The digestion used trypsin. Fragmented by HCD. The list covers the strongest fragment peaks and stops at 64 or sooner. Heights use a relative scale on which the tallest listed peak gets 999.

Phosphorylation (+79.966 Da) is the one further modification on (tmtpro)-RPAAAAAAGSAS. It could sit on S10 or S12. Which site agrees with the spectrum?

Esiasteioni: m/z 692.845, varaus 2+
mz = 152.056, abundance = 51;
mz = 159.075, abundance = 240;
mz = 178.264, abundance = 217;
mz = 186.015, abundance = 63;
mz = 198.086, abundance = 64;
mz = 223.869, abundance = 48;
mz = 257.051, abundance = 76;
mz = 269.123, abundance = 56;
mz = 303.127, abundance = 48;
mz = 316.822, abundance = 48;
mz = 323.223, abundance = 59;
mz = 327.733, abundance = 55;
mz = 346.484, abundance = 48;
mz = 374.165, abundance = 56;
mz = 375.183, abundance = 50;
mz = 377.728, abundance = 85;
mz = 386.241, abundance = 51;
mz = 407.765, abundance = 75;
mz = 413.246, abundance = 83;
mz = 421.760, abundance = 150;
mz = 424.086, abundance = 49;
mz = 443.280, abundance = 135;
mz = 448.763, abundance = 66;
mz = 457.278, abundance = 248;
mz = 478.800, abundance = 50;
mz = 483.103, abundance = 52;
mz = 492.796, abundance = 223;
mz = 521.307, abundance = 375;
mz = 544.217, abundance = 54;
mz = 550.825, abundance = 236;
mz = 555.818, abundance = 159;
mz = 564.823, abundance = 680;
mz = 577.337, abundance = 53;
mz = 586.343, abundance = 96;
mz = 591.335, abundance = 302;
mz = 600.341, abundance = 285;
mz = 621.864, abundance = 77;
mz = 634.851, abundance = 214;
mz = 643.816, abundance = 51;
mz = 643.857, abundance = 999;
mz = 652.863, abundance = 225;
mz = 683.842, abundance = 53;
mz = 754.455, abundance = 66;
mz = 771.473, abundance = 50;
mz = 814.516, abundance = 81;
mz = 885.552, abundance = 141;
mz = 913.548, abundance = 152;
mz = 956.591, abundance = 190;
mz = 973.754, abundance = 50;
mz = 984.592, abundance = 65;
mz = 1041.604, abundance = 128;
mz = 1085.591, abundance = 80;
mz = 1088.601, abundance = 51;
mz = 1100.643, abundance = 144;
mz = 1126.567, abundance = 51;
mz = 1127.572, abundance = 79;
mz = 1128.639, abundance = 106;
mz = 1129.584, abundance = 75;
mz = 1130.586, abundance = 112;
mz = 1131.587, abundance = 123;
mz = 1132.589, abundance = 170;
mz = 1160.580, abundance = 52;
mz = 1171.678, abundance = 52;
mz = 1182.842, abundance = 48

The peptide is (tmtpro)-RPAAAAAAGSAS(ph), with the modification on S12. b10++ at 564.823, b11++ at 600.341 and b10 at 1128.639 can be explained by S12 but not by S10.

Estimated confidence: very likely
Annotation:
186.015,y1
257.051,y2
771.473,b5
421.760,b6++
913.548,b7
457.278,b7++
984.592,b8
492.796,b8++
1041.604,b9
521.307,b9++
1128.639,b10
564.823,b10++
600.341,b11++
159.075,y2-H3PO4
303.127,y4-H3PO4
374.165,y5-H3PO4
754.455,b5-NH3
413.246,b6-NH3++
448.763,b7-NH3++
555.818,b10-H2O++
591.335,b11-H2O++
885.552,a7
956.591,a8
1100.643,a10
643.857,parent-H3PO4++
683.842,parent-H2O++